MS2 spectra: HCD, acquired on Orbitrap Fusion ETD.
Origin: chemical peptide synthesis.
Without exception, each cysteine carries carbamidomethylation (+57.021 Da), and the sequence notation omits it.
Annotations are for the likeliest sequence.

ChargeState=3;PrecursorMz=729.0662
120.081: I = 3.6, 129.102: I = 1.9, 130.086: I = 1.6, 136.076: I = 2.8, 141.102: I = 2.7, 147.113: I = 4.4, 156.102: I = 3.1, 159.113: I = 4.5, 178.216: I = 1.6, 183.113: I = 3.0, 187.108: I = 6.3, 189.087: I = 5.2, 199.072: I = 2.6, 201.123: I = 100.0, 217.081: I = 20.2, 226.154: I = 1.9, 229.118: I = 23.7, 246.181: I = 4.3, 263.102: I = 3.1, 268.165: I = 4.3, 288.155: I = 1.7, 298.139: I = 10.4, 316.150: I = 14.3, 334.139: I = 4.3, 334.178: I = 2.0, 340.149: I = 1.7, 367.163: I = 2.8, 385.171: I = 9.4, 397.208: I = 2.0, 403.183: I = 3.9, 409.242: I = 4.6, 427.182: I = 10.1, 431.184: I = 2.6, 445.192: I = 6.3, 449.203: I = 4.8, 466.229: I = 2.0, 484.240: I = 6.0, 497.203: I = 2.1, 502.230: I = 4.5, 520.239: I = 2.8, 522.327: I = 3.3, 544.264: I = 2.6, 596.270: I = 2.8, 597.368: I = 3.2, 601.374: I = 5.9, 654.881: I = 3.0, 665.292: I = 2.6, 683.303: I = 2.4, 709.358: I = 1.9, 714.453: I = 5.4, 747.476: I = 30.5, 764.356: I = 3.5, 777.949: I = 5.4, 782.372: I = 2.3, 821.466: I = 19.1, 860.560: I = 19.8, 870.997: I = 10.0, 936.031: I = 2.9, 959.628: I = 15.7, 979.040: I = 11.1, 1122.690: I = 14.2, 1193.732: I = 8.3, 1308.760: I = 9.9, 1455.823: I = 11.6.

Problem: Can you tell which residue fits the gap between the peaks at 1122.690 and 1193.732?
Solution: With a residue mass of 71.037, alanine (A) matches the gap of 71.042.

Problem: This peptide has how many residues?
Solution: 19 residues long.

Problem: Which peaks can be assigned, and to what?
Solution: 201.123 [a2], 747.476 [y6], 229.118 [b2], 217.081 [internal SE], 860.560 [y7], 821.466 [y14^2], 959.628 [y8], 316.150 [b3], 1122.690 [y9], 1455.823 [y12], 979.040 [y17^2], 298.139 [b3-H2O], 427.182 [b4-H2O], 870.997 [y15^2], 1308.760 [y11], 1193.732 [y10], 445.192 [b4], 187.108 [internal VS], 601.374 [internal PKLYV], 777.949 [y13^2], 189.087 [internal SE-CO], 449.203 [internal SVFD], 409.242 [y3], 159.113 [internal VS-CO], 147.113 [y1], 246.181 [y2], 334.139 [internal FDA], 403.183 [internal SEVS], 120.081 [immonium F], 522.327 [y4], 597.368 [y10^2], 263.102 [internal FD], 654.881 [y11^2], 136.076 [immonium Y], 544.264 [b5], 199.072 [internal SE-H2O], 497.203 [internal FDAY], 334.178 [internal SVF], 226.154 [internal PK], 129.102 [y1-H2O], 288.155 [a3], 130.086 [y1-NH3]

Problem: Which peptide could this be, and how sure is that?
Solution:
  DISEVSVFDAYVLPKLYVK (very strong)

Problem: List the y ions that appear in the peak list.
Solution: y1, y2, y3, y4, y6, y7, y8, y9, y10, y11, y12, y13, y14, y15 and y17.

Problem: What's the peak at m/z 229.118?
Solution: It is b2 at m/z 229.118: the first 2 residues (DI), charge 1+.

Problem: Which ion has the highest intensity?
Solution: Ion a2 is the peak at m/z 201.123: the first 2 residues (DI), charge 1+, minus CO.